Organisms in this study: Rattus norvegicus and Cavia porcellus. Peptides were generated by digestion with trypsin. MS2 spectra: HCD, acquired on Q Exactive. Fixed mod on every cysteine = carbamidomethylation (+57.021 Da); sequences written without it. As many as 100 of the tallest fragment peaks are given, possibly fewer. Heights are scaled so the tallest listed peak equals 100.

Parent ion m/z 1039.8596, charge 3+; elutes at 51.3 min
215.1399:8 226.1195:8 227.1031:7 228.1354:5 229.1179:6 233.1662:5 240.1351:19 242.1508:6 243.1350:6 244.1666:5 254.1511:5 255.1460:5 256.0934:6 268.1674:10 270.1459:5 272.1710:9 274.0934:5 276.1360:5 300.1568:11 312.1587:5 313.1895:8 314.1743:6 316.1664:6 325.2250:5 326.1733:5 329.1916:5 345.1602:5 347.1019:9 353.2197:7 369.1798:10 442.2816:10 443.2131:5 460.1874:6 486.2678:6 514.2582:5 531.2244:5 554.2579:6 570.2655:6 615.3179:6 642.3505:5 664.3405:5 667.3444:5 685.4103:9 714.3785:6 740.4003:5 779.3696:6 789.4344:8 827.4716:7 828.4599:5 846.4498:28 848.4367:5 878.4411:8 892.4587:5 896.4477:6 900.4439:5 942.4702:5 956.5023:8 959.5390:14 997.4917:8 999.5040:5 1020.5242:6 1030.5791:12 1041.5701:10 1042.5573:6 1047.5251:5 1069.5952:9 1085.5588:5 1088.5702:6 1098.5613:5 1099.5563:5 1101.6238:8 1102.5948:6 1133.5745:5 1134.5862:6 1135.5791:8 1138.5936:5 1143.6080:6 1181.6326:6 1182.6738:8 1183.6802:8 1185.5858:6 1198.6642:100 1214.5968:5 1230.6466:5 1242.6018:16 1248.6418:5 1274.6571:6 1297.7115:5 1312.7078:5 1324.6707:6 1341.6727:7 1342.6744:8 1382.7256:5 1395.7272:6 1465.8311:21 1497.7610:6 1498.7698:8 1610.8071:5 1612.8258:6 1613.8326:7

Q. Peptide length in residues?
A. Its length is 30 residues.

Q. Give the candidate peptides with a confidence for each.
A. DACLAEGSLFQDPTFPAVPAALGFAELGPR
Posterior probability: 0.99

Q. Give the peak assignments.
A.
- y2, 272.1710
- y3, 329.1916
- y4, 442.2816
- y6, 642.3505
- y7, 789.4344
- y8, 846.4498
- y9, 959.5390
- y10, 1030.5791
- y11, 1101.6238
- y12, 1198.6642
- y13, 1297.7115
- y15, 1465.8311
- b3, 347.1019
- b4, 460.1874
- b5, 531.2244
- y2-NH3, 255.1460
- y12-NH3, 1181.6326
- int PAA, 240.1351
- int ALG, 242.1508
- int PAV, 268.1674
- int GFA, 276.1360
- int ELG, 300.1568
- int AALG, 313.1895
- int LAE, 314.1743
- int FPA, 316.1664
- int ACL, 345.1602
- int PAAL, 353.2197

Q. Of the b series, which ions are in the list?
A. b3, b4 and b5.